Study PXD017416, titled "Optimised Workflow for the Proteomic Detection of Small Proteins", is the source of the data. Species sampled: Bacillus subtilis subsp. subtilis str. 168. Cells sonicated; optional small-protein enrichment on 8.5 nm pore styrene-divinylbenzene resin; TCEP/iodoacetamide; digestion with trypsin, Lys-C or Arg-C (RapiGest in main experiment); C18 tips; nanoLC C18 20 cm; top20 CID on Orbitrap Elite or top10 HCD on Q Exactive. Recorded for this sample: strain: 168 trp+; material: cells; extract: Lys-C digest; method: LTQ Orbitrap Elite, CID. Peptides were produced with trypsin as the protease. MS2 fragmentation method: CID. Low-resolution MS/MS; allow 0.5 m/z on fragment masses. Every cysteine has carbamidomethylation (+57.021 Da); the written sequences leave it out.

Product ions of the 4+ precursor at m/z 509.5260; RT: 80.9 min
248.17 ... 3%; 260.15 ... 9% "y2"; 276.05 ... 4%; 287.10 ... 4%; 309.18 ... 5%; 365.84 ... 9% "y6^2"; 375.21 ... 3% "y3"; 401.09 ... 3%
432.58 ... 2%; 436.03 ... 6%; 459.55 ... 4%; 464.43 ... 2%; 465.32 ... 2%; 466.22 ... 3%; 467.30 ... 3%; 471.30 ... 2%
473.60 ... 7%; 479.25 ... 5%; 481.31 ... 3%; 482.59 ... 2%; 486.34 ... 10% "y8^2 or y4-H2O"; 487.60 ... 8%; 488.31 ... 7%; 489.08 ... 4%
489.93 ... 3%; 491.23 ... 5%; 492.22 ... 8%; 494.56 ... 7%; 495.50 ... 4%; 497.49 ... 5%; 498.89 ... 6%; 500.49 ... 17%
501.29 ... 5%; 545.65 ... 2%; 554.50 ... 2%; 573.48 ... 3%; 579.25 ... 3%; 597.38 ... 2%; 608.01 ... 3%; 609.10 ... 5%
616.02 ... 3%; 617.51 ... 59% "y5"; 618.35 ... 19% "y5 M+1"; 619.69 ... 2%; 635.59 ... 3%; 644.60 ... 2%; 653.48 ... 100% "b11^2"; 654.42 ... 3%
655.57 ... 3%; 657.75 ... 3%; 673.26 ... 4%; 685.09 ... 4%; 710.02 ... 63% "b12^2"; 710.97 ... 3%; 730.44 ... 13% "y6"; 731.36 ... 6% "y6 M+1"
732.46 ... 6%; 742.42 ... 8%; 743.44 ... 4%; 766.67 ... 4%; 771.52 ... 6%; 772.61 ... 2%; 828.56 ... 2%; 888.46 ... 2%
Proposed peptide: M[Oxidation]NVNPIELHQLIIEDLK
Match probability: 0.98
PTMs: oxidation on M1
Molecular formula: C90H151N23O28S
Share of listed intensity explained: 57%
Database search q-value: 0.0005
Stretches of unproven order: M1-L11, I13-E14, L16-K17